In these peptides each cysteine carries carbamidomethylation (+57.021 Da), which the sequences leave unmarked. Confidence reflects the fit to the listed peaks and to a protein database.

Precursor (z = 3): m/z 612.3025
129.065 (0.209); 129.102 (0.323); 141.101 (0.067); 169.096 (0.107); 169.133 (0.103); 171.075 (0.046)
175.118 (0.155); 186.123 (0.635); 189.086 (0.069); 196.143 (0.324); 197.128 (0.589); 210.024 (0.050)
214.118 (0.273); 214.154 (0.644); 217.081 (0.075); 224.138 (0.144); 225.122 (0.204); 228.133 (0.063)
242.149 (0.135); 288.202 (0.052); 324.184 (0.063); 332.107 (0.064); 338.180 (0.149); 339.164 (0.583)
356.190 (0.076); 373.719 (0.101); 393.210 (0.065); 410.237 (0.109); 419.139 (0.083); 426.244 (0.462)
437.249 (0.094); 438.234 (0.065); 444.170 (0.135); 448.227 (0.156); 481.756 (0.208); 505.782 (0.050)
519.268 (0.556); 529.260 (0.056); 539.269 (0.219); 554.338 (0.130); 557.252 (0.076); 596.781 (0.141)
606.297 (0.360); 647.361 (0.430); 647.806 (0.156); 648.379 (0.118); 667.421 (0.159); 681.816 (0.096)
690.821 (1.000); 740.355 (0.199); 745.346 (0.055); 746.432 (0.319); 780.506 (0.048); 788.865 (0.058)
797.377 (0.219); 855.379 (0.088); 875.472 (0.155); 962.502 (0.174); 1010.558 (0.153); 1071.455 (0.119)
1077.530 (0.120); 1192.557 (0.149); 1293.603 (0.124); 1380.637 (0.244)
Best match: QINVSTDDSEVKACLR
How sure: confident, 99%
Chemical formula: C74H127N23O29S
Error: -1.9 ppm
Explained intensity: 71%
Peaks accounted for: 175.118: y1 | 288.202: y2 | 448.227: y3 | 519.268: y4 | 647.361: y5 | 324.184: y5++ | 746.432: y6 | 373.719: y6++ | 875.472: y7 | 962.502: y8 | 481.756: y8++ | 1077.530: y9 | 539.269: y9++ | 1192.557: y10 | 596.781: y10++ | 1293.603: y11 | 1380.637: y12 | 690.821: y12++ | 740.355: y13++ | 797.377: y14++ | 242.149: b2 | 356.190: b3 | 681.816: y12-H2O++ | 788.865: y14-NH3++ | 224.138: b2-H2O | 225.122: b2-NH3 | 338.180: b3-H2O | 339.164: b3-NH3 | 437.249: b4-H2O | 855.379: b8-H2O | 1071.455: b10-H2O | 214.154: a2 | 606.297: p-H2O+++ | 171.075: internal ST-H2O | 186.123: internal NV-CO | 189.086: internal ST | 214.118: internal NV | 217.081: internal TD | 228.133: internal IN | 332.107: internal TDD | 419.139: internal STDD

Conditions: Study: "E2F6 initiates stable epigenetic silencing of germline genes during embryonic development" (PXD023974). In terms of species, the sample is from Mus musculus. Sample conditions: strain: E14TG2a embryonic stem cells; material: nuclear extract; genotype: 3xHA-E2F6 expressing; treatment: anti-HA immunoprecipitation. MS/MS acquired on Q Exactive Plus.